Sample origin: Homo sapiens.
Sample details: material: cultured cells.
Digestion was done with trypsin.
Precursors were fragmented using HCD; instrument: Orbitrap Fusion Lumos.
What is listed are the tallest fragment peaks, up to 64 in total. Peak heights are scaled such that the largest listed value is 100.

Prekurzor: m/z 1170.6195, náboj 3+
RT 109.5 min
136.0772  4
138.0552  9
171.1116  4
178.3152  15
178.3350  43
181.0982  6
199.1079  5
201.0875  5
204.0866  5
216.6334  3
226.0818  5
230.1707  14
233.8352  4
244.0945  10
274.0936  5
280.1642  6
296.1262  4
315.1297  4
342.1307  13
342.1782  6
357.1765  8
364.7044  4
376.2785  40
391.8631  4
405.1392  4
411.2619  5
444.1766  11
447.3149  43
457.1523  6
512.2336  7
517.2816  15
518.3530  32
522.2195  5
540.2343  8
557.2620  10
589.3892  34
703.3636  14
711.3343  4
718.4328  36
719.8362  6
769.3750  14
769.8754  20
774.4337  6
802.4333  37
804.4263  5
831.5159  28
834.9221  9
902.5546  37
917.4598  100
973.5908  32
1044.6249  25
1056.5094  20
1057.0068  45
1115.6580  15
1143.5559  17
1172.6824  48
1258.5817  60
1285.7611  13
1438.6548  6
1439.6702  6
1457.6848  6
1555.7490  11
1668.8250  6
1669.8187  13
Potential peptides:
#1 [TMT6plex]-GTEWVDPEDPTVIAENELLGAAAAIEAAAK[TMT6plex]: 0.99
Mods: a TMT 6/10/11-plex tag on the N-terminus and a TMT 6/10/11-plex tag on K30
Molecular formula: C150[13C]8H251N35[15N]2O52
Theoretical neutral mass: 3508.8343 Da
Matched intensity: 71%
Cleavages seen: 20 of 29
Protein match: Talin-1 (TLN1, Q9Y490)
Location: 2292-2321
Protein's organism: Homo sapiens
Precursor neutral mass: 3508.837 Da
Order taken from the database: G1-E3, P7-E8, P10-V12, A14-L18
Assignments:
376.2785  y1
447.3149  y2
518.3530  y3
589.3892  y4
718.4328  y5
831.5159  y6
902.5546  y7
973.5908  y8
1044.6249  y9
1115.6580  y10
1172.6824  y11
1285.7611  y12
517.2816  b3
703.3636  b4
802.4333  b5
917.4598  b6
1143.5559  b8
1258.5817  b9
1555.7490  b12
1668.8250  b13
774.4337  a5
171.1116  internal LG
181.0982  internal PT-H2O
199.1079  internal PT
201.0875  internal AE
226.0818  internal EN-H2O
244.0945  internal EN
315.1297  internal AEN
342.1307  internal DPE
357.1765  internal NEL
411.2619  internal PTVI
444.1766  internal AENE
540.2343  internal PEDPT
230.1707  whole tag